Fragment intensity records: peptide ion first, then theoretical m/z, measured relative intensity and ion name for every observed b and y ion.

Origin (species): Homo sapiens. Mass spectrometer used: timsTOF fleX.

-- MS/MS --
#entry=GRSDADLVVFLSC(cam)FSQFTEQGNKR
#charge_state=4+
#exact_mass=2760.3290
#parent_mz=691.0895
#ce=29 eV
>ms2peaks
358.172 / 87% "b7^2+",
457.241 / 93% "b9^2+",
602.253 / 76% "b6",
602.337 / 57% "y5",
715.337 / 11% "b7",
751.346 / 44% "y12^2+",
794.862 / 76% "y13^2+",
814.405 / 72% "b8",
851.404 / 100% "y14^2+",
913.474 / 73% "b9",
924.939 / 66% "y15^2+"

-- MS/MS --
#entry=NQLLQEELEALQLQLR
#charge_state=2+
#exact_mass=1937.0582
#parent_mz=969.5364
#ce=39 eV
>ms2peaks
356.193 / 93% "b3",
416.262 / 88% "y3",
469.277 / 75% "b4",
529.346 / 100% "y4",
597.336 / 57% "b5",
657.404 / 98% "y5",
726.378 / 80% "b6",
770.488 / 44% "y6",
841.525 / 76% "y7",
855.421 / 20% "b7",
968.505 / 30% "b8",
970.568 / 60% "y8",
1083.652 / 43% "y9",
1097.547 / 10% "b9",
1168.584 / 56% "b10",
1212.695 / 20% "y10",
1281.668 / 40% "b11",
1341.737 / 39% "y11",
1469.796 / 67% "y12",
1650.870 / 42% "b14"

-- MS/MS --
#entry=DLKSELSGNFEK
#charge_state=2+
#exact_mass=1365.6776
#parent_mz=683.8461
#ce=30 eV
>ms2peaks
423.224 / 20% "y3",
444.245 / 100% "b4",
681.320 / 11% "y6",
686.372 / 76% "b6",
794.404 / 53% "y7",
923.447 / 44% "y8",
1010.479 / 80% "y9"

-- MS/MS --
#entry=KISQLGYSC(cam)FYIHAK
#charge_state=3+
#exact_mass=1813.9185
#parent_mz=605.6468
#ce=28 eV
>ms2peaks
355.209 / 37% "y3",
468.293 / 63% "y4",
469.731 / 100% "y7^2+",
513.247 / 65% "y8^2+",
570.361 / 38% "b5",
623.290 / 73% "y10^2+",
627.382 / 59% "b6",
631.356 / 64% "y5",
743.861 / 64% "y12^2+",
778.425 / 59% "y6",
790.446 / 66% "b7",
799.395 / 71% "b13^2+",
834.914 / 64% "b14^2+",
843.919 / 58% "y14^2+",
877.478 / 10% "b8",
938.455 / 53% "y7",
1025.487 / 34% "y8",
1037.508 / 52% "b9",
1184.577 / 24% "b10",
1358.656 / 34% "y11"

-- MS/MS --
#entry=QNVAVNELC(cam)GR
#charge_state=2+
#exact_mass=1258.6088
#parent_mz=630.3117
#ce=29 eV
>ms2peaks
392.171 / 25% "y3",
413.214 / 53% "b4",
505.255 / 71% "y4",
512.283 / 24% "b5",
634.298 / 38% "y5",
748.341 / 100% "y6",
755.368 / 33% "b7",
847.409 / 56% "y7",
868.452 / 39% "b8",
918.446 / 56% "y8",
1017.515 / 22% "y9"

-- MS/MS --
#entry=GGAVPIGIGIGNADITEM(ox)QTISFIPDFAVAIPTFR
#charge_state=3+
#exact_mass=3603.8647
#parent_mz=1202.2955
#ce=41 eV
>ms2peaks
495.293 / 52% "b6",
520.288 / 100% "y4",
633.372 / 11% "y5",
665.398 / 88% "b8",
835.504 / 63% "b10",
1233.663 / 25% "y11",
1346.747 / 31% "y12",
1580.847 / 48% "y14"

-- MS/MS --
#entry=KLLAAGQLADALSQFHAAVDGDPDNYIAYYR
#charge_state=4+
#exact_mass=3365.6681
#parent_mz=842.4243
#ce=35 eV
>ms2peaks
424.719 / 88% "y6^2+",
501.246 / 61% "y3",
526.809 / 49% "b11^2+",
572.283 / 100% "y4",
583.351 / 71% "b12^2+",
587.780 / 53% "y9^2+",
682.425 / 38% "b7",
685.367 / 46% "y5",
795.509 / 16% "b8",
848.430 / 39% "y6",
866.546 / 28% "b9",
903.997 / 8% "b18^2+",
920.418 / 17% "y16^2+",
953.531 / 36% "b19^2+",
962.473 / 15% "y7",
1011.044 / 52% "b20^2+",
1039.555 / 35% "b21^2+",
1052.610 / 34% "b11",
1077.500 / 35% "y8",
1097.069 / 45% "b22^2+",
1101.498 / 41% "y19^2+",
1174.553 / 23% "y9",
1203.108 / 54% "b24^2+",
1341.661 / 27% "b26^2+"

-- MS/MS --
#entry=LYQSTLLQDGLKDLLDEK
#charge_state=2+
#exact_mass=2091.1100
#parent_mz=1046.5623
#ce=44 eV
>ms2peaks
504.266 / 100% "y4",
1030.578 / 72% "y9",
1062.547 / 15% "b9",
1232.652 / 40% "b11",
1360.747 / 15% "b12",
1386.747 / 32% "y12"

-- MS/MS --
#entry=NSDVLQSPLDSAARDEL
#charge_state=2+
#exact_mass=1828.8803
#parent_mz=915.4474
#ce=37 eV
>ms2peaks
317.109 / 72% "b3",
376.171 / 26% "y3",
416.178 / 78% "b4",
529.262 / 100% "b5",
532.273 / 59% "y4",
603.310 / 49% "y5",
657.320 / 80% "b6",
674.347 / 61% "y6",
744.352 / 88% "b7",
761.379 / 44% "y7",
841.405 / 56% "b8",
876.406 / 37% "y8",
954.489 / 21% "b9",
1069.516 / 31% "b10",
1086.543 / 60% "y10",
1173.575 / 71% "y11",
1227.585 / 25% "b12",
1298.622 / 28% "b13",
1301.633 / 68% "y12",
1414.717 / 24% "y13"

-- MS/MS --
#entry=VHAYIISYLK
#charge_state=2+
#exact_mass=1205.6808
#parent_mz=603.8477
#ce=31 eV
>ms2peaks
308.172 / 46% "b3",
471.235 / 37% "b4",
510.292 / 52% "y4",
584.319 / 20% "b5",
623.376 / 58% "y5",
697.403 / 37% "b6",
736.460 / 36% "y6",
899.524 / 22% "y7",
970.561 / 100% "y8",
1060.583 / 27% "b9",
1107.620 / 37% "y9"

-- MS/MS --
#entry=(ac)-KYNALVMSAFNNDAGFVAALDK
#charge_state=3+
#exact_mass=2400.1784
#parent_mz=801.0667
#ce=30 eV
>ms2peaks
885.430 / 80% "y17^2+",
941.972 / 11% "y18^2+",
942.951 / 75% "b17^2+",
1013.988 / 100% "b19^2+",
1070.530 / 81% "b20^2+"

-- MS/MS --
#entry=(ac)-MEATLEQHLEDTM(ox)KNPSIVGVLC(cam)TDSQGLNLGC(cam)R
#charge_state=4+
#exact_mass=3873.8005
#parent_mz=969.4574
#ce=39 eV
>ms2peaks
502.751 / 17% "y9^2+",
690.803 / 92% "y12^2+",
732.382 / 43% "y6",
789.404 / 100% "y7",
1063.990 / 65% "b18^2+",
1113.525 / 72% "b19^2+",
1119.521 / 58% "y10",
1142.035 / 55% "b20^2+"

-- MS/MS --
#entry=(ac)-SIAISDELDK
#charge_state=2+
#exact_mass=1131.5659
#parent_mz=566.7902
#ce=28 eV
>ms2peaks
243.134 / 14% "b2",
314.171 / 20% "b3",
758.357 / 24% "b7",
819.409 / 83% "y7",
890.447 / 100% "y8",
1003.531 / 19% "y9"

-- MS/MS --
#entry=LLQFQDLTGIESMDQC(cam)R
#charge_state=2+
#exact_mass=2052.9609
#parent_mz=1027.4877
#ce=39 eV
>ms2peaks
578.235 / 92% "y4",
630.361 / 100% "b5",
709.276 / 58% "y5",
745.388 / 42% "b6",
796.308 / 15% "y6",
858.472 / 58% "b7",
925.350 / 59% "y7",
959.520 / 68% "b8",
1016.541 / 45% "b9",
1038.434 / 79% "y8",
1095.456 / 68% "y9",
1129.625 / 70% "b10",
1196.503 / 50% "y10",
1552.673 / 39% "y13"